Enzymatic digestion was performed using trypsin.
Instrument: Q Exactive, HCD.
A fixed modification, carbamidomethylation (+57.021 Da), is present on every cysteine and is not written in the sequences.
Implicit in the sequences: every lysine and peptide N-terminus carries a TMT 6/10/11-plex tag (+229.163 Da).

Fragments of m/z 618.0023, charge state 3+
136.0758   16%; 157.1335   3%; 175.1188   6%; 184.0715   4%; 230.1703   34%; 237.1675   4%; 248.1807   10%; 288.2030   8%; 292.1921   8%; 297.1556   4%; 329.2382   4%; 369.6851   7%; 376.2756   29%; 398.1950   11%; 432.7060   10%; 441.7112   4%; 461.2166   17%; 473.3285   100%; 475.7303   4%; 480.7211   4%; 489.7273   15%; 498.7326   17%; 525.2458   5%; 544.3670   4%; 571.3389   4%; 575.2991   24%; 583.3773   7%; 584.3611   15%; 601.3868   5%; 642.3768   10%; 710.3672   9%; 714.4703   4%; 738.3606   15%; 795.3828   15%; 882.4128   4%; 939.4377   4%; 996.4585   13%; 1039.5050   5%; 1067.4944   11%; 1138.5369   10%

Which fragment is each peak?
y1 +K (376.2756), y2 +P (473.3285), y2²⁺ (237.1675), y3 +Q (601.3868), y4 +L (714.4703), b5 (575.2991), b6 +Y (738.3606), b7 +G (795.3828), b8 +S (882.4128), b9 +G (939.4377), b10 +G (996.4585), b11 +A (1067.4944), b12 +A (1138.5369), y3-H2O (583.3773), y3-NH3 (584.3611), a6 (710.3672), a11 (1039.5050), Imm-Y (136.0758), intact tag (230.1703)

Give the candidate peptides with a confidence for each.
GSSGGYGSGGAALQPK - 0.99

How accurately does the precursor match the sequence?
Theory gives m/z 618.0037; the error is then -2.2 ppm.

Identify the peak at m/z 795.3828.
The ion at m/z 795.3828 is b7, corresponding to the first 7 residues (GSSGGYG), charge 1+.

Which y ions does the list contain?
y1, y2, y3 and y4.

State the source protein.
WAS/WASL-interacting protein family member 2 (WIPF2, Q8TF74), residues 69 to 84.